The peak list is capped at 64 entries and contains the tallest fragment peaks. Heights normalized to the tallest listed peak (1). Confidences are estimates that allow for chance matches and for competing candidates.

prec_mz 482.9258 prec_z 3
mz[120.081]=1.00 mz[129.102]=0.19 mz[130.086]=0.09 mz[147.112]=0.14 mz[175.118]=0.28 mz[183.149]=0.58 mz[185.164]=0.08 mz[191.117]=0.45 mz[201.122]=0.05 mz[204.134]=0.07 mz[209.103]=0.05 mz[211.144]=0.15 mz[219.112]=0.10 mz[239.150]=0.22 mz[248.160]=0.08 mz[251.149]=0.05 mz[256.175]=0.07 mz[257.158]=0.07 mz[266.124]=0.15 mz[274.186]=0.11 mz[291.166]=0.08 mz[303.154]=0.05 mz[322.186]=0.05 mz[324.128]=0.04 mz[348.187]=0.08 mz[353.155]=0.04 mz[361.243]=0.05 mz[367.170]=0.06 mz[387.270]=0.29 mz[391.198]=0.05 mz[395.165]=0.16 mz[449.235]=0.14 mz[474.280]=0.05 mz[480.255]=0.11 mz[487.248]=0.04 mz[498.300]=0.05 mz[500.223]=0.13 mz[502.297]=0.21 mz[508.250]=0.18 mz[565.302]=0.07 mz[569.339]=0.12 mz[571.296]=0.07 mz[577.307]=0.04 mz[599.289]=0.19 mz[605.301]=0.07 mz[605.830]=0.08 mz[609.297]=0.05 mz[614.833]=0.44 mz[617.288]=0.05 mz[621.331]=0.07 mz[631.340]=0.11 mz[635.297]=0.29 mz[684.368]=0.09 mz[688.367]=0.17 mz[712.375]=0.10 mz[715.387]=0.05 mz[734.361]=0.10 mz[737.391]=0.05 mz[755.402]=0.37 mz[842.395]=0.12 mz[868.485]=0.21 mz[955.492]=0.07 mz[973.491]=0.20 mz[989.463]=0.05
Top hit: AFVRPSGTEDIVR (prob. 99%)
Mods: none
Intensity explained: 42%
Bonds covered: 10 of 12
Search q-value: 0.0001
Species: Mus musculus
Peak assignments: F immonium (120.081); y1 (175.118); a2 (191.117); b2 (219.112); y2-H2O (256.175); y2-NH3 (257.158); y2 (274.186); y3 (387.270); b4 (474.280); y9^2+ (487.248); y4 (502.297); y10^2+ (565.302); y11-H2O^2+ (605.830); y11^2+ (614.833); y5 (631.340); y12^2+ (688.367); b7 (715.387); y9 (973.491)
Likely co-fragmented peptide: HQSFVLVGETGSGK [z=3] - y1 (147.112); y2 (204.134); b2 (266.124); y3 (291.166); y4 (348.187); b3 (353.155); y5 (449.235); b4 (500.223); b5 (599.289); y7 (635.297); b6 (712.375); y8 (734.361)

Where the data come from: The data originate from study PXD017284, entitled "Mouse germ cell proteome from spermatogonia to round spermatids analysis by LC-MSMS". Taxon: Mus musculus. Conditions of this sample: material: male germ cells; fraction: fraction 3. Proteins were subjected to digestion with trypsin. Peptides were fragmented with HCD and the spectra were recorded on Q Exactive HF.